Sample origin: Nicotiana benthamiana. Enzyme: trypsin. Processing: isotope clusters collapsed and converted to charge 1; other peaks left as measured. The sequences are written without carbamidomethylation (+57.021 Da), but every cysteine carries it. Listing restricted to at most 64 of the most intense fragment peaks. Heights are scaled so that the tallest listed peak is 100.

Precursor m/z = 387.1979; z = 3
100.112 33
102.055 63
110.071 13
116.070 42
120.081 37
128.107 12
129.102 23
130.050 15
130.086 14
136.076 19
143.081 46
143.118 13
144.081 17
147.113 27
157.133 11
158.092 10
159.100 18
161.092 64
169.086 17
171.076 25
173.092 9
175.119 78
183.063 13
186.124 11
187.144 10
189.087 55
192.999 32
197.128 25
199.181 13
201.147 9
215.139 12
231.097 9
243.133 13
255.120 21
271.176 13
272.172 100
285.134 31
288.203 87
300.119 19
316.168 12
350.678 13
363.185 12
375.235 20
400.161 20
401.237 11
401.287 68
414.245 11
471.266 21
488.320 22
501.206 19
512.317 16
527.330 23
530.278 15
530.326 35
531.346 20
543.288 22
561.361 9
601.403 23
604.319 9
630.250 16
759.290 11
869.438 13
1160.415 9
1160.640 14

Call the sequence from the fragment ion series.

For the precursor at m/z 387.1979 in charge state 3+, the neutral mass is 1158.572 Da.

y ladder as read from the C-terminus, with water plus a proton (19.018) as the base:
y1 175.119: +156.101 = R
y2 288.203: +113.084 = L/I
y3 401.287: +113.084 = L/I
y4 530.326: +129.039 = E
Step from the last y ion to MH+: 629.25 = a stretch of undetermined residues

b series, read from the N-terminus, starting from a proton (1.007):
b2 285.134: +284.127 = possibly F + H (order not shown)
b3 400.161: +115.027 = D
b4 501.206: +101.045 = T
b5 630.250: +129.044 = E
b6 759.290: +129.040 = E
From the last b ion up to MH+ less water: 382.28 = a stretch of undetermined residues

These singly charged ions give only part of the sequence: [284.127 Da]DTEELLR. Leu and Ile weigh the same, so both are written L.

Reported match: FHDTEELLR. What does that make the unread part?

Gap 284.127 -> FH (284.127)
The whole peptide comes to 1158.567 Da, against 1158.572 measured.

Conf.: near certain, 99%
Peak assignments:
| m/z | ion |
|---|---|
| 175.119 | y_1 |
| 288.203 | y_2 |
| 401.287 | y_3 |
| 201.147 | y_3++ |
| 530.326 | y_4 |
| 285.134 | b_2 |
| 400.161 | b_3 |
| 501.206 | b_4 |
| 630.250 | b_5 |
| 759.290 | b_6 |
| 158.092 | y_1-NH3 |
| 271.176 | y_2-NH3 |
| 512.317 | y_4-H2O |
| 102.055 | imm E |
| 110.071 | imm H |
| 120.081 | imm F |